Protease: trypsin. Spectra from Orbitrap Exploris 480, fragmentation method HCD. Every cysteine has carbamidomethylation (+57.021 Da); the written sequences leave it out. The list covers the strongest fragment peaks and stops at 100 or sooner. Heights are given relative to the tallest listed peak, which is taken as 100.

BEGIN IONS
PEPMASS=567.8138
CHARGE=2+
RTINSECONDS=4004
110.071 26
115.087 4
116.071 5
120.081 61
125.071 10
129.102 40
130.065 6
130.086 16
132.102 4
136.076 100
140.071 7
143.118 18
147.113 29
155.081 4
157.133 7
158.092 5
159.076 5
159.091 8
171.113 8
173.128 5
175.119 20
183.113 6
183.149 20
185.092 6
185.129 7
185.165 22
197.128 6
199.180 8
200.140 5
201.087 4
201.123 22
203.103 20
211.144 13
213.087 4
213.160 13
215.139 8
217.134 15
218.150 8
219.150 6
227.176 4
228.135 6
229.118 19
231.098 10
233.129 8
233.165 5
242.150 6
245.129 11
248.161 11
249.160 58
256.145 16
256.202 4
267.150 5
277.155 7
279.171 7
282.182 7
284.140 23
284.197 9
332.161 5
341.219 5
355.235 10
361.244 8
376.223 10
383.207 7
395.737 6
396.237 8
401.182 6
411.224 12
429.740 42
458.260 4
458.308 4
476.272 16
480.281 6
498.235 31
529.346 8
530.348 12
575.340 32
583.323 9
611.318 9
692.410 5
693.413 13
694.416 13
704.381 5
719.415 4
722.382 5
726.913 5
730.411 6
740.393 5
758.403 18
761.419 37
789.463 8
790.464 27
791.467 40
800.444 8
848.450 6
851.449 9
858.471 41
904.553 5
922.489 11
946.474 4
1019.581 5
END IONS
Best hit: YLPWVDITK
Est. probability: 0.99
Modified residues: none | Explained intensity: 38% | Bond coverage: 7 of 8 | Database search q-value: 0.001 | Observed mass: 1133.613 Da | Residues the ladder does not order: Y1-L2
Peaks accounted for: 136.08 [imm(Y)], 249.16 [a2], 429.74 [y7 2+], 858.47 [y7], 129.10 [y1-H2O], 761.42 [y6], 575.34 [y5], 498.24 [internal PWVD], 147.11 [y1], 476.27 [y4], 130.09 [y1-NH3], 248.16 [y2], 611.32 [internal PWVDI], 361.24 [y3], 159.09 [imm(W)], 383.21 [internal PWV], 277.16 [b2], 279.17 [y5-H2O 2+], 401.18 [internal WVD], 458.26 [y4-H2O]